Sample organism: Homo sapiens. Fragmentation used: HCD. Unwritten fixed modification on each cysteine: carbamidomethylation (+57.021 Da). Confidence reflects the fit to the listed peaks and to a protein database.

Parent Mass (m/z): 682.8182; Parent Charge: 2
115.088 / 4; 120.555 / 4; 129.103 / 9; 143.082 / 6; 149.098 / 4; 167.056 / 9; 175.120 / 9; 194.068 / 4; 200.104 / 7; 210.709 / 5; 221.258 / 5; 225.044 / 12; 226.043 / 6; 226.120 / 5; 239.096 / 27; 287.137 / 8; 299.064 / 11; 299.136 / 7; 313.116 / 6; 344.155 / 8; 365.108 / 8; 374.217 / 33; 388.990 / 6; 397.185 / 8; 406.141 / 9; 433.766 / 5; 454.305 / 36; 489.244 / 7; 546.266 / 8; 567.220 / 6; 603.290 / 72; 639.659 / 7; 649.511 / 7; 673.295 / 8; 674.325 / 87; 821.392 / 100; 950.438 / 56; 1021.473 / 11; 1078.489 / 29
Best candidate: AAGSGAEFAGGDGAAR
How sure: 99%
Formula: C55H85N19O22; Error: +7.5 ppm; Intensity explained: 70%; Protein match: Long-chain fatty acid transport protein 3 (SLC27A3, Q5K4L6); Residues: 141-156; Observed mass: 1363.622 Da; Order taken from the database: G13-A15
Assigned peaks: [(115.088, "a2"), (143.082, "b2"), (175.120, "y1"), (200.104, "b3"), (287.137, "b4"), (344.155, "b5"), (374.217, "y4"), (397.185, "b6-H2O"), (489.244, "y5"), (546.266, "y6"), (603.290, "y7"), (673.295, "b8-H2O"), (674.325, "y8"), (821.392, "y9"), (950.438, "y10"), (1021.473, "y11"), (1078.489, "y12")]